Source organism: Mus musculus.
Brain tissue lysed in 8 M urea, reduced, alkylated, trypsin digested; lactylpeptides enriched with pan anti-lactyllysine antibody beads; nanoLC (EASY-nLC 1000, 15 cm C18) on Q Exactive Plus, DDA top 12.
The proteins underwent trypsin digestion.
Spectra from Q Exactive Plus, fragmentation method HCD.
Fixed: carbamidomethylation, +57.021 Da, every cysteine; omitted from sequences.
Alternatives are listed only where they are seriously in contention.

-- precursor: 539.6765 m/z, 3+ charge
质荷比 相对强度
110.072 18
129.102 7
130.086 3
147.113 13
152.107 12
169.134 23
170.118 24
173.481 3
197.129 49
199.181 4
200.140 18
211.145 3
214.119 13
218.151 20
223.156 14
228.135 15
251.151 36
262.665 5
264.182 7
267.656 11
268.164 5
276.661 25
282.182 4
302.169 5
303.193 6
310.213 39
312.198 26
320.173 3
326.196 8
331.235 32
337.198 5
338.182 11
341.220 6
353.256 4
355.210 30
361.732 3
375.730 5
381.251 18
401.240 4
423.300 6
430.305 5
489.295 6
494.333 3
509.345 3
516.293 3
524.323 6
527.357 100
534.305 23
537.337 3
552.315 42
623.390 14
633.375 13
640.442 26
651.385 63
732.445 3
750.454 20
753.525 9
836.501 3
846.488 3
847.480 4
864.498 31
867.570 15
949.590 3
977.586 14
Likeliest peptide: HLSK(hib)VVNIIPVIAK
Estimated confidence: very likely, 90%
PTMs: hydroxyisobutyrylation on K4
Calculated mass: 1616.0025 Da
Error: +3.2 ppm
Cleavages seen: 12 of 13
Species: Mus musculus
Stretches of unproven order: H1-L2
Peak assignments:
- 147.113: y(1)
- 218.151: y(2)
- 331.235: y(3)
- 430.305: y(4)
- 527.357: y(5)
- 264.182: y(5)++
- 640.442: y(6)
- 753.525: y(7)
- 867.570: y(8)
- 251.151: b(2)
- 338.182: b(3)
- 552.315: b(4)
- 276.661: b(4)++
- 651.385: b(5)
- 326.196: b(5)++
- 750.454: b(6)
- 375.730: b(6)++
- 864.498: b(7)
- 977.586: b(8)
- 489.295: b(8)++
- 129.102: y(1)-H2O
- 130.086: y(1)-NH3
- 200.140: y(2)-H2O
- 320.173: b(3)-H2O
- 534.305: b(4)-H2O
- 267.656: b(4)-H2O++
- 633.375: b(5)-H2O
- 732.445: b(6)-H2O
- 846.488: b(7)-H2O
- 223.156: a(2)
- 524.323: a(4)
- 623.390: a(5)
- 836.501: a(7)
- 949.590: a(8)
- 169.134: int(PV-CO)
- 197.129: int(PV)
- 211.145: int(IP)
- 214.119: int(VN)
- 228.135: int(NI)
- 310.213: int(IPV)
- 341.220: int(NII)
- 381.251: int(PVIA)
- 401.240: int(SK(hib)V)
- 423.300: int(IIPV)
- 110.072: immonium H